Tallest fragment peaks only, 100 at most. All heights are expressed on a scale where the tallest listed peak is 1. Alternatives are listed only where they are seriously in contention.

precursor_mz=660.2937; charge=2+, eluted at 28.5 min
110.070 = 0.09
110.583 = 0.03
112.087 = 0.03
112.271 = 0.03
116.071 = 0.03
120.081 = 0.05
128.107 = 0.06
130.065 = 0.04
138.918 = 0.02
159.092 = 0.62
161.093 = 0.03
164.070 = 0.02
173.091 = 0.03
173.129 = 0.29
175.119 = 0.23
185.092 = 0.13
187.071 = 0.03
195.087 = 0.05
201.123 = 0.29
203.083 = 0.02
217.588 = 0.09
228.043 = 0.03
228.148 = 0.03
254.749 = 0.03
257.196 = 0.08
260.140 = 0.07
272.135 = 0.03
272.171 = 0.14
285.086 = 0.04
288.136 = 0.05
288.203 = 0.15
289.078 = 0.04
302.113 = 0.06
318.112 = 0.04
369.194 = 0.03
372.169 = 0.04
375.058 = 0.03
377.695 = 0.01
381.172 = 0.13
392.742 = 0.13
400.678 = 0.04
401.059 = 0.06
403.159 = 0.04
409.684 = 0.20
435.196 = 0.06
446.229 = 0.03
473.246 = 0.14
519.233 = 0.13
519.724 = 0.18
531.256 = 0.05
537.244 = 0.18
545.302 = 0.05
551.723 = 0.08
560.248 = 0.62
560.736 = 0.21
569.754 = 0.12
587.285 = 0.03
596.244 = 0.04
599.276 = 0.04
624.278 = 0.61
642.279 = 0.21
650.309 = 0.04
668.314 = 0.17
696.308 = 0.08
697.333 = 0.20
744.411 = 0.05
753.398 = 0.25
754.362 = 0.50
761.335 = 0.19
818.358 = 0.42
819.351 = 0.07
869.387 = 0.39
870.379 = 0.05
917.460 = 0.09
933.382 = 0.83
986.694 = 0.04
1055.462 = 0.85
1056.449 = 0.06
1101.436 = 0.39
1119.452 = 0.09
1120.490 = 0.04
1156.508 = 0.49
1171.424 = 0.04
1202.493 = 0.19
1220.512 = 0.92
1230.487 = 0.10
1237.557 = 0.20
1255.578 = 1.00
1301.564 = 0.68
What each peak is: 175.12: y1 | 537.24: y5 | 624.28: y6 | 761.34: y7 | 381.17: y7^2 | 818.36: y8 | 409.68: y8^2 | 933.38: y9 | 1119.45: y10 | 1220.51: y11 | 201.12: b2 | 696.31: b6 | 228.15: y2-H2O | 473.25: y5-CH4SO | 519.23: y5-H2O | 697.33: y7-CH4SO | 372.17: y7-H2O^2 | 754.36: y8-CH4SO | 400.68: y8-H2O^2 | 869.39: y9-CH4SO | 1055.46: y10-CH4SO | 551.72: y10-NH3^2 | 1156.51: y11-CH4SO | 1202.49: y11-H2O | 369.19: b3-H2O | 173.13: a2 | 668.31: a6 | 195.09: internal-GH | 260.14: internal-TW-CO | 288.14: internal-TW | 302.11: internal-WD | 403.16: internal-TWD | 110.07: immonium H | 112.09: immonium R-NH3 | 159.09: immonium W
Match: VTWDGHSGSM[Oxidation]AR
ID confidence: 99%
Alternative assignments: -
Chemical formula: C54H82N18O19S | Theoretical neutral mass: 1318.5724 Da | Cleavages seen: 8 of 11 | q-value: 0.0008 | Taxon: Homo sapiens | Precursor neutral mass: 1318.573 Da | Order not shown by the fragments: G8-A11

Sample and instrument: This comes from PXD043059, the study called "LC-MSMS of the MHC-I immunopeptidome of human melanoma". The analysed material came from Homo sapiens. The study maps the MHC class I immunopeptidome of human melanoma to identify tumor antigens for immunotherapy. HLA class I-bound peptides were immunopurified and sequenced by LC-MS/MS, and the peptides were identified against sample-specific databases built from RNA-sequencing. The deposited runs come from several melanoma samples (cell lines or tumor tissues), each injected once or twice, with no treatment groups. Recorded for this sample: extract: MHC class I immunoprecipitated peptides. No protease was added before measurement. Spectrometer: orbitrap.